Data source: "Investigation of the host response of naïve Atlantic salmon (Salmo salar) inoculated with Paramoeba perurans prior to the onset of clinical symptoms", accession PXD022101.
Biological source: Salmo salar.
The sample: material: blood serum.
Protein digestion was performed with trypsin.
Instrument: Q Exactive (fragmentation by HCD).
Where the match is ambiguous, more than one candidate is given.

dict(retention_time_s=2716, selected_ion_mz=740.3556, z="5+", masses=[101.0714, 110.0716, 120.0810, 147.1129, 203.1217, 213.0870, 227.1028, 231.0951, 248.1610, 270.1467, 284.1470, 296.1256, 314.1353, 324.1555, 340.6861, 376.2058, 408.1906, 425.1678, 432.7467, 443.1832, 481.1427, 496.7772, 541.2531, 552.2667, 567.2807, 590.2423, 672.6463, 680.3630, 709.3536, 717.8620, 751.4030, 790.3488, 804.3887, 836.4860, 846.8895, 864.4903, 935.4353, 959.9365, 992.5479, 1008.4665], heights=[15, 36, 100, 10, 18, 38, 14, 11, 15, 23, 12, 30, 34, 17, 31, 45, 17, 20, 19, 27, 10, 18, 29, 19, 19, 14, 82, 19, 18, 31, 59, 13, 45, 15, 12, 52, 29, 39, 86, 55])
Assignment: RHC(cam)ILAIQPDTEFTPPELDASSFHMGPELC(cam)TK, 0.90
Modifications: carbamidomethylation on C3 and carbamidomethylation on C30
Chemical formula: C161H249N43O51S3
Calculated mass: 3696.7375 Da
Intensity explained: 87%
Residues the ladder does not order: R1-I4, P9-E12, F13-T14, P16-E17, D19-H24, G26-L29
Annotation: 101.0714 is imm(Q), 110.0716 is imm(H), 120.0810 is imm(F), 147.1129 is y1, 213.0870 is internal PD, 227.1028 is internal PE, 248.1610 is y2, 284.1470 is b4 2+, 296.1256 is internal PDT-H2O, 314.1353 is internal PDT, 324.1555 is internal PPE, 340.6861 is b5 2+, 376.2058 is b6 2+, 408.1906 is y3, 432.7467 is b7 2+, 496.7772 is b8 2+, 552.2667 is internal PPELD, 567.2807 is b4, 590.2423 is internal PDTEF, 672.6463 is y18 3+, 680.3630 is b5, 709.3536 is b12-NH3 2+, 717.8620 is b12 2+, 751.4030 is b6, 790.3488 is y14 2+, 804.3887 is y7, 846.8895 is y15 2+, 864.4903 is b7, 935.4353 is y8, 959.9365 is y17 2+, 992.5479 is b8, 1008.4665 is y18 2+